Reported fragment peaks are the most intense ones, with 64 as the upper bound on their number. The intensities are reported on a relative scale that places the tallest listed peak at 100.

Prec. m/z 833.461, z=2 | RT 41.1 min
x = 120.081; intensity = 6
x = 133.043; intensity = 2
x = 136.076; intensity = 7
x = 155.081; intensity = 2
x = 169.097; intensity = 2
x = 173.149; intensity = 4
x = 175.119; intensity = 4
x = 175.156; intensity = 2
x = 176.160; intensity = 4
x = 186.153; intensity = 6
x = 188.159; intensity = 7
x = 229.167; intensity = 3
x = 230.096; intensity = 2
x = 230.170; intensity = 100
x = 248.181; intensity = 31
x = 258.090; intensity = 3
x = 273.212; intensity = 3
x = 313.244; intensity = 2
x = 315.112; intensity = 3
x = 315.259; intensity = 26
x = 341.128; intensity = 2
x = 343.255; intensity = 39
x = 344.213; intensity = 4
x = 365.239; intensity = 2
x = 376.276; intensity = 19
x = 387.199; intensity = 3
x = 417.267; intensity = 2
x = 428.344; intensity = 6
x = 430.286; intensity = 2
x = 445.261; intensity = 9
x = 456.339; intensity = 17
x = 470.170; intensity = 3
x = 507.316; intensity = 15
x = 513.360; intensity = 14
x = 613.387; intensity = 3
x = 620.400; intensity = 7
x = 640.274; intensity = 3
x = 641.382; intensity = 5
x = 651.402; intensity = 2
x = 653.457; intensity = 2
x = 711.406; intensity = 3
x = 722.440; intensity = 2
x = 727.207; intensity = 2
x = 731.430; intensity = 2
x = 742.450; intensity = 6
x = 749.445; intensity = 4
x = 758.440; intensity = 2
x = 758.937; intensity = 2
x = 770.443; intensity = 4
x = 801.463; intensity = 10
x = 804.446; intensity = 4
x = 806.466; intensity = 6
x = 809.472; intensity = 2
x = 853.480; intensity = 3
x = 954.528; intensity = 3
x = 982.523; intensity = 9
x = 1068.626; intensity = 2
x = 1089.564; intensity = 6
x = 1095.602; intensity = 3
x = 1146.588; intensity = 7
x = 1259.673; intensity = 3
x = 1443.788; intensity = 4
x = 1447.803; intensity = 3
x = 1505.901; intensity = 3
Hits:
1) [TMT6plex]-LLGPC[Carbamidomethyl]M[Oxidation]EIMK[TMT6plex] - confident, 99%
Modified residues: a TMT 6/10/11-plex tag on the N-terminus, carbamidomethylation on C5, oxidation on M6 and a TMT 6/10/11-plex tag on K10
Calculated monoisotopic mass: 1664.9069 Da
Matched intensity: 64%
Bonds covered: 8 of 9
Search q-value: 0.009
Species: Rattus norvegicus
Observed mass: 1664.907 Da
Residues the ladder does not order: P4-C5
Annotated peaks: 133.043 = imm. C(cam), 230.170 = intact tag, 315.112 = int GPC[Carbamidomethyl], 315.259 = a1, 343.255 = b1, 376.276 = y1, 428.344 = a2, 456.339 = b2, 507.316 = y2, 513.360 = b3, 620.400 = y3, 731.430 = y4-H2O, 742.450 = a5, 749.445 = y4, 770.443 = b5, 801.463 = p-CH4SO++, 853.480 = b6-CH4SO, 982.523 = b7-CH4SO, 1089.564 = y7-CH4SO, 1095.602 = b8-CH4SO, 1146.588 = y8-CH4SO, 1259.673 = y9-CH4SO

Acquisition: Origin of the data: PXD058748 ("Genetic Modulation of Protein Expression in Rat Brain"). Source species: Rattus norvegicus. Conditions of this sample: material: whole brain. Digestion was done with trypsin. Fragmentation: HCD; instrument: Orbitrap Fusion.